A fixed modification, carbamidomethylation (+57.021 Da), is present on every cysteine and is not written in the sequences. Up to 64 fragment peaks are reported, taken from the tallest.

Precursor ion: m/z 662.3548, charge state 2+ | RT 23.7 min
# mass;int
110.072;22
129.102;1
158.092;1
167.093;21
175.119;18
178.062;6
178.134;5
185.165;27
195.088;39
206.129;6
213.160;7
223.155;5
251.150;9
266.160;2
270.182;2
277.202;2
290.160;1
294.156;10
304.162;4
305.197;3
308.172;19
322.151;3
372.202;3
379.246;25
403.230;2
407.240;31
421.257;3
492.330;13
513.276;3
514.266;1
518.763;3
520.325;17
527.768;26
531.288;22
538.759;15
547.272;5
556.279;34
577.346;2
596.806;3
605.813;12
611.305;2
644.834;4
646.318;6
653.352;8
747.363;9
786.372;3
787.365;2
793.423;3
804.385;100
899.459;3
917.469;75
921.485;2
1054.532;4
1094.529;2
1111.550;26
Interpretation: LVGHLGTDQVER - 0.99
Mods: none | Formula: C56H94N18O19 | Theoretical neutral mass: 1322.6943 Da | Explained intensity: 92% | Bond coverage: 11 of 11 | From protein: S-adenosylmethionine transferase (FRAAL0300, Q0RTX0) | Residues whose order the peaks leave open: none
Explained peaks: 804.39 y7+; 917.47 y8+; 195.09 int(GH); 556.28 y10++; 407.24 b4+; 185.17 a2+; 1111.55 y10+; 527.77 y9++; 379.25 a4+; 531.29 y4+; 110.07 immonium H; 167.09 int(GH-CO); 308.17 int(GHL); 175.12 y1+; 520.33 b5+; 492.33 a5+; 605.81 y11++; 294.16 int(VGH); 251.15 int(HL); 747.36 y6+; 653.35 prec-H2O++; 213.16 b2+; 646.32 y5+; 223.16 int(HL-CO); 547.27 y10-H2O++; 1054.53 y9+; 304.16 y2+; 793.42 b8+; 786.37 y7-H2O+; 596.81 y11-H2O++; 513.28 y4-H2O+; 899.46 y8-H2O+; 518.76 y9-H2O++; 787.37 y7-NH3+; 270.18 b3+; 577.35 b6+; 403.23 y3+; 921.49 b9+; 1094.53 y10-NH3+; 514.27 y4-NH3+; 158.09 y1-NH3+

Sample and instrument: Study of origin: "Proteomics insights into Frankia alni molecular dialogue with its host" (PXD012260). Sample species: Frankia alni ACN14a. Recorded for this sample: strain: ACN14a. The digest was prepared with trypsin. Instrument for these spectra: Q Exactive.